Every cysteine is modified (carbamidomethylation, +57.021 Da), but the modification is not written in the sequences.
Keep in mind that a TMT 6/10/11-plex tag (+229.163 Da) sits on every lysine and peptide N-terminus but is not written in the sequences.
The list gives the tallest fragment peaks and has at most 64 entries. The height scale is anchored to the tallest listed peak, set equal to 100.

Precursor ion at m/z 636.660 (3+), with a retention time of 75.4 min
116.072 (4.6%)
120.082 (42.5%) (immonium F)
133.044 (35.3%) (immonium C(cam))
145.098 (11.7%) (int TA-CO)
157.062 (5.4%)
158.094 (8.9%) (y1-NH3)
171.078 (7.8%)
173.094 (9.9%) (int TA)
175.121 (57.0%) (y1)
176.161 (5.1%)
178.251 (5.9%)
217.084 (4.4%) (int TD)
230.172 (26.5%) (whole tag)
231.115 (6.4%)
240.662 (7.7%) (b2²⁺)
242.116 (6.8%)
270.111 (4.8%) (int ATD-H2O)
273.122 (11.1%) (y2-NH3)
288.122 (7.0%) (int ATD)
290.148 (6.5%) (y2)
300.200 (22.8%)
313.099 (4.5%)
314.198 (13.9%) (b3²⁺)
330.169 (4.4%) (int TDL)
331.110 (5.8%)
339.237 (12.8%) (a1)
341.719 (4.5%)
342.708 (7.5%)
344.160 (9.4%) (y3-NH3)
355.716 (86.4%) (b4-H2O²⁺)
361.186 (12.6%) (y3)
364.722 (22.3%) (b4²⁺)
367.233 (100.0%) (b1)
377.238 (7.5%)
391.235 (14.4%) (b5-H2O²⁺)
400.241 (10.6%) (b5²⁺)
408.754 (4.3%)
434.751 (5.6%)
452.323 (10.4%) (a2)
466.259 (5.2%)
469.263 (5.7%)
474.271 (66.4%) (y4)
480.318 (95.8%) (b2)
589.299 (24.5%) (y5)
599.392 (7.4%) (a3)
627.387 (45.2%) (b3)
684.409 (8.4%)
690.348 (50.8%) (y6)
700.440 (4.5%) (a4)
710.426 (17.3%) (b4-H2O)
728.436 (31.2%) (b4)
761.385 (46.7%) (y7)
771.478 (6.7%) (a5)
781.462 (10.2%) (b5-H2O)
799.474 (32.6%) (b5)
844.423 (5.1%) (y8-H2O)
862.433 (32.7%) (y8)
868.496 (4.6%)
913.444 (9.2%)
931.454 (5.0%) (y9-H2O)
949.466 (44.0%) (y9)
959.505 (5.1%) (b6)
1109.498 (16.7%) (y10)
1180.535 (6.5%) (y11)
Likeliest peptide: HLFTACSTATDLADR (prob. 0.99)
Molecular formula: C78[13C]4H131N22[15N]O27S | Monoisotopic mass: 1906.9410 Da | Cleavages seen: 14 of 14 | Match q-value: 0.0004 | From protein: Transcriptional regulator, MarR family (Dhaf_4406, B8FVK9) | Location: 60-74 | Organism: Desulfitobacterium hafniense | Precursor neutral mass: 1906.958 Da

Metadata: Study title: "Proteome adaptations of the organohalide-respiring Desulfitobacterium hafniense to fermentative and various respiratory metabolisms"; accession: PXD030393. This one is from Desulfitobacterium hafniense DCB-2. Sample conditions: strain: DCB-2; material: cells; extract: OFF-Gel peptide fraction; fraction: 04. Digestion enzyme: trypsin. The mass spectrometer used was Orbitrap Fusion Lumos, with HCD as the fragmentation method.